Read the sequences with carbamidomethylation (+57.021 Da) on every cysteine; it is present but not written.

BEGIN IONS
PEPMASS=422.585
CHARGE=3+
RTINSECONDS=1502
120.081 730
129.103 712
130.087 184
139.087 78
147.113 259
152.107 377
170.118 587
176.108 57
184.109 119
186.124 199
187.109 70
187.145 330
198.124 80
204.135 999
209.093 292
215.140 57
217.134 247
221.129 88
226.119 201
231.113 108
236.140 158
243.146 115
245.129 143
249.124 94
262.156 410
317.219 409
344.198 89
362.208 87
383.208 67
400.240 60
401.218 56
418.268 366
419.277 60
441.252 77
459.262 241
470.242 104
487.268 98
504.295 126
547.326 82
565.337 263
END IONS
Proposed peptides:
* NKPFK[hydroxyisobutyryl]FTLGK 90%
Mods: hydroxyisobutyrylation on K5 | Chemical formula: C61H96N14O15 | Theoretical neutral mass: 1264.7180 Da | Explained intensity: 70% | Backbone bonds with an ion: 7 of 9 | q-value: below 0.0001 | From protein: Peptidyl-prolyl cis-trans isomerase FKBP1A (Fkbp1a, P26883) | Location: 44-53 | Measured neutral mass: 1264.733 Da | Order taken from the database: N1-K2, P3-F4
Ions assigned: 120.081 [imm(F)] | 129.103 [y1-H2O] | 130.087 [y1-NH3] | 147.113 [y1] | 186.124 [y2-H2O] | 187.109 [y2-NH3] | 187.145 [int. TL-CO] | 204.135 [y2] | 215.140 [int. TL] | 217.134 [int. PF-CO] | 221.129 [int. FT-CO] | 226.119 [b2-NH3] | 231.113 [int. FT-H2O] | 243.146 [b2] | 245.129 [int. PF] | 249.124 [int. FT] | 317.219 [y3] | 362.208 [int. FK[hydroxyisobutyryl]] | 418.268 [y4] | 459.262 [int. PFK[hydroxyisobutyryl]] | 470.242 [b4-NH3] | 487.268 [b4] | 547.326 [y5-H2O] | 565.337 [y5]

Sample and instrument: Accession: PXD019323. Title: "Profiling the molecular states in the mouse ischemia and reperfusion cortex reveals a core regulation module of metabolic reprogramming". The sample under study is from Mus musculus. Digestion enzyme: trypsin. Run on Q Exactive Plus, fragmented with HCD.